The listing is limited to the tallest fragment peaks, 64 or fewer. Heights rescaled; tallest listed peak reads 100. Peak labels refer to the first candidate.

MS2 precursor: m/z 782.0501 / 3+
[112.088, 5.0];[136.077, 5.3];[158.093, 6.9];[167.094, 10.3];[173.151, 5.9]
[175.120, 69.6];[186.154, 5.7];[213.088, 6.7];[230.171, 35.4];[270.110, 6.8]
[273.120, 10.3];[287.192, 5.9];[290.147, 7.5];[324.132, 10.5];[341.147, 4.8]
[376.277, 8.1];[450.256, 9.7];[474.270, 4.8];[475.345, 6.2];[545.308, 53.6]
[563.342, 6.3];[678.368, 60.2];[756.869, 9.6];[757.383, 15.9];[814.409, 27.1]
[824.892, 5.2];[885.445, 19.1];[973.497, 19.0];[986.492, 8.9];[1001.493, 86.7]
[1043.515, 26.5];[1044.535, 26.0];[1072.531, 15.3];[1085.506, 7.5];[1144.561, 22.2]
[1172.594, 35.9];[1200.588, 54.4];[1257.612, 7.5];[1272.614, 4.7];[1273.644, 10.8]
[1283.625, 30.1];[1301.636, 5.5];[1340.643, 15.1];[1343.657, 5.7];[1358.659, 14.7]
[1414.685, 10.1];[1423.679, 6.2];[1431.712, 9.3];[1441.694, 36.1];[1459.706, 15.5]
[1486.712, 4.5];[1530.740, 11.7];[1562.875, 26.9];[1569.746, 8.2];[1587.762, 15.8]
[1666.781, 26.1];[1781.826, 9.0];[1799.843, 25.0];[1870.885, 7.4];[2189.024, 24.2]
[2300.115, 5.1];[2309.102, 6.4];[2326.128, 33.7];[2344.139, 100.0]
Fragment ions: immonium R-NH3 112.088, immonium Y 136.077, y1-NH3 158.093, y1 175.120, internal PD 213.088, intact tag 230.171, internal GPD 270.110, y2-NH3 273.120, b1 287.192, y2 290.147, internal EH[+57.0215] 324.132, internal AGPD 341.147, b2 450.256, y4 474.270, y5 545.308, b3 563.342, b4 678.368, b12-H2O(2+) 756.869, y7 757.383, y8 814.409, y16-H2O(2+) 824.892, y9 885.445, a6 973.497, y10 986.492, b6 1001.493, y11 1043.515, a7 1044.535, b7 1072.531, y12 1144.561, a8 1172.594, b8 1200.588, y13 1272.614, a9 1273.644, b9-H2O 1283.625, b9 1301.636, b10-H2O 1340.643, y14 1343.657, b10 1358.659, a11 1431.712, b11-H2O 1441.694, b11 1459.706, b12 1530.740, b13-H2O 1569.746, b13 1587.762, y16 1666.781, b15 1799.843, b16 1870.885, prec 2344.139
Peptide call: [+229.1629]-GYIDEH[+57.0215]AQTGTAGPDAAIDR
Confidence in the match: 75%
Lower-ranked matches: anything else (prob. 25%)

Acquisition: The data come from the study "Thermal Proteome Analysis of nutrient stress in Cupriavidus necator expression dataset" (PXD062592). The analysed material came from Cupriavidus necator H16. Sample details: strain: H16; material: cells. The sample was digested using trypsin. Source instrument: Q Exactive. Fragment m/z values are singly charged equivalents where a charge could be assigned, and as recorded otherwise.